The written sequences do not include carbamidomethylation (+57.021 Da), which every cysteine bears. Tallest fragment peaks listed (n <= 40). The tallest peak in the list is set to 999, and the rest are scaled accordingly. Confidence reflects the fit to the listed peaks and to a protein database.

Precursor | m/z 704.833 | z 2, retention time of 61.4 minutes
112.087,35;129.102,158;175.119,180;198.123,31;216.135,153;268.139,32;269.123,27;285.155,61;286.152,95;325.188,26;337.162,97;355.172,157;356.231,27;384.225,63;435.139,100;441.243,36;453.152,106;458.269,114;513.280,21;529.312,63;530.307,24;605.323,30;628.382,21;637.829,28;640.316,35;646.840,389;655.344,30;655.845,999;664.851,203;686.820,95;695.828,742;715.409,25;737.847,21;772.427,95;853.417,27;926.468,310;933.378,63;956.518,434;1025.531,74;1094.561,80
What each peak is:
y1 +R	175.119
y4 +PSV	458.269
y5 +A	529.312
y6 +V	628.382
y7 +S	715.409
y8 +G	772.427
y10 +PS	956.518
y12^2 +RS(+79.97)	640.316
b2 +ER	286.152
b3 +S(+79.97)	453.152
y4-NH3	441.243
y11-H3PO4	1025.531
y11-H3PO4^2	513.280
b2-H2O	268.139
b2-NH3	269.123
b3-H3PO4	355.172
b3-H2O	435.139
b9-H3PO4	853.417
b9-H2O	933.378
parent-H3PO4^2	655.845
parent-H2O^2	695.828
imm R-NH3	112.087
First choice: ERS(+79.97)PSGSVAPSVR (99%)
Modified residues: phosphorylation on S3
Elemental formula: C54H94N19O23P
Monoisotopic mass: 1407.6508 Da
Bond coverage: 9 of 12
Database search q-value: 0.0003
Protein: SAP domain-containing ribonucleoprotein (ccar-1, A0A0S4XR43)
Residues whose order the peaks leave open: P4-S5, P10-V12

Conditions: Species: Caenorhabditis elegans. The study asks how C. elegans encodes a learned salt concentration, and seeks neuronal targets of the kinase PKC-1. Neuron-specific proteins were biotinylated by pan-neuronal TurboID and enriched with streptavidin. Total and phosphopeptide profiles were then compared between pkc-1 loss-of-function mutants and worms expressing gain-of-function pkc-1 pan-neuronally, in triplicate. Young adult worms sonicated in PTS buffer; biotinylated proteins enriched on streptavidin agarose; reduced, alkylated, trypsin digested, detergent removed, C18 desalted. Conditions of this sample: material: whole animals, neuronal proteins labelled by TurboID; genotype: pan-neuronal pkc-1(A160E) gain of function; pan-neuronal TurboID; time: young adult; extract: streptavidin-enriched proteins, phosphopeptides. Digestion of the proteins employed trypsin. Tandem mass spectra were obtained on Q Exactive HF by means of HCD fragmentation.